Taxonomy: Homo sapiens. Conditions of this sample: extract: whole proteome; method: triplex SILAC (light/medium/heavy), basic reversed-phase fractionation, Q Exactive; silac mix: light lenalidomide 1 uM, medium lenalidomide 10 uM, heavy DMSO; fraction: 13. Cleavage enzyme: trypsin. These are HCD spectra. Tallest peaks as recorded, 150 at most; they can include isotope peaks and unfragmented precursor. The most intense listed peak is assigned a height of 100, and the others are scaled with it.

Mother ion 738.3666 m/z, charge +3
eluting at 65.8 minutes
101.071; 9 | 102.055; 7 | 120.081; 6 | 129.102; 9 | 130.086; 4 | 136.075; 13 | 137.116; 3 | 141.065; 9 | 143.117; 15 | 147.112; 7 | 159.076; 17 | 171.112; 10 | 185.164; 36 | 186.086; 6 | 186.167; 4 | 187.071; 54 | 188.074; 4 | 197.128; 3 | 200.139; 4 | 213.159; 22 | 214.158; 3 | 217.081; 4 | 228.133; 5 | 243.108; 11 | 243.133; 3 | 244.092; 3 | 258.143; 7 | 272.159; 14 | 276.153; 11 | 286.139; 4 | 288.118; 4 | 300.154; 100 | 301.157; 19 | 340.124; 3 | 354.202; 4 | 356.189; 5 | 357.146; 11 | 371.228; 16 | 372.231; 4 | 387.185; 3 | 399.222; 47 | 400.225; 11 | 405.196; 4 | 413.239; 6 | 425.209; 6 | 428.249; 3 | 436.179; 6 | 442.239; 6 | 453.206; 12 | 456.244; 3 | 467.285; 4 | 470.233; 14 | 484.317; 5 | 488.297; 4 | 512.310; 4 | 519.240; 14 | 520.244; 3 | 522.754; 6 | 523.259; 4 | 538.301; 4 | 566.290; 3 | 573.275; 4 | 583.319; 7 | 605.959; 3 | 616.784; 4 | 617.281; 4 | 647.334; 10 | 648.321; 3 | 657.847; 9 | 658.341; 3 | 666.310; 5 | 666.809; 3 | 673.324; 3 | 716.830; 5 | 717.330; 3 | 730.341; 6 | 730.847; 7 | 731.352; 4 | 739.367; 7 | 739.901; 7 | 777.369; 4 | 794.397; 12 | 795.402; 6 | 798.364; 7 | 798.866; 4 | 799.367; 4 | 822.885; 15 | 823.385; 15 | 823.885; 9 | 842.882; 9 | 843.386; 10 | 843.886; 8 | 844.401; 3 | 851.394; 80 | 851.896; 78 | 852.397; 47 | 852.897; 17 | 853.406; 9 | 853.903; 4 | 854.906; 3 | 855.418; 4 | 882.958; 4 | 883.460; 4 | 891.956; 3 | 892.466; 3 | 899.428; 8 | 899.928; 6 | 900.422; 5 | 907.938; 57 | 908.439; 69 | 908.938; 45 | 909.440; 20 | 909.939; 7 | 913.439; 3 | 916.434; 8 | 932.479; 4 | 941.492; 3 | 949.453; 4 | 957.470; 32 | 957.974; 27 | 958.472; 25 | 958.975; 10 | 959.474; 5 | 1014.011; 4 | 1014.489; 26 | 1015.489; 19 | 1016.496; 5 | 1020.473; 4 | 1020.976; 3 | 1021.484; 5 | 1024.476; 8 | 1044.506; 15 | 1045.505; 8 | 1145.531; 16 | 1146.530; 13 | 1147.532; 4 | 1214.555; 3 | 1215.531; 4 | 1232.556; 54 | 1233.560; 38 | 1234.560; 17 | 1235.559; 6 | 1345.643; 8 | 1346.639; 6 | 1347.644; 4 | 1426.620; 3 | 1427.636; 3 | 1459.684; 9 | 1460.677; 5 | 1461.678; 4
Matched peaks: 101.071 imm. Q, 102.055 imm. E, 120.081 imm. F, 129.102 y1-H2O, 130.086 y1-NH3, 136.075 imm. Y, 143.117 internal IG-CO, 147.112 y1, 159.076 a2, 171.112 internal IG, 185.164 internal IV-CO, 186.086 internal GQ, 186.167 internal IV-CO 13C, 187.071 b2, 188.074 b2 13C, 200.139 internal NI-CO, 213.159 internal IV, 228.133 internal NI, 243.108 internal QN, 243.133 internal EI, 244.092 internal NE, 258.143 y2-H2O, 272.159 a3, 276.153 y2, 300.154 b3, 301.157 b3 13C, 356.189 internal QNI, 371.228 a4, 372.231 a4 13C, 387.185 y3-H2O, 399.222 b4, 400.225 b4 13C, 405.196 y3, 470.233 y7-H2O++, 512.310 b5, 519.240 y4, 520.244 y4 13C, 616.784 y10++, 617.281 y10++ 13C, 647.334 y5, 673.324 y11++, 730.341 y12++, 730.847 y12++ 13C, 731.352 y12++ 13C2, 777.369 y6-NH3, 794.397 y6, 795.402 y6 13C, 822.885 y14++, 823.385 y14++ 13C, 823.885 y14++ 13C2, 842.882 y15-NH3++, 843.386 y15-NH3++ 13C, 843.886 y15-NH3++ 13C2, 851.394 y15++, 851.896 y15++ 13C, 852.397 y15++ 13C2, 852.897 y15++ 13C3, 899.428 y16-NH3++, 899.928 y16-NH3++ 13C, 907.938 y16++, 908.439 y16++ 13C, 908.938 y16++ 13C2, 909.440 y16++ 13C3, 957.470 y7, 958.472 y7 13C, 959.474 y7 13C2, 1014.011 y18++, 1014.489 y8, 1015.489 y8 13C, 1016.496 y8 13C2, 1145.531 y9, 1146.530 y9 13C, 1147.532 y9 13C2, 1214.555 y10-H2O, 1215.531 y10-NH3, 1232.556 y10, 1233.560 y10 13C, 1234.560 y10 13C2, 1235.559 y10 13C3, 1345.643 y11, 1346.639 y11 13C, 1347.644 y11 13C2, 1459.684 y12, 1460.677 y12 13C, 1461.678 y12 13C2
Best hit: GEIVIGGQNISMGYFKNEEK [confident]
Modified residues: none | Molecular formula: C97H153N25O32S | Calculated monoisotopic mass: 2212.0834 Da | Precursor mass error: -2.5 ppm | Measured neutral mass: 2212.078 Da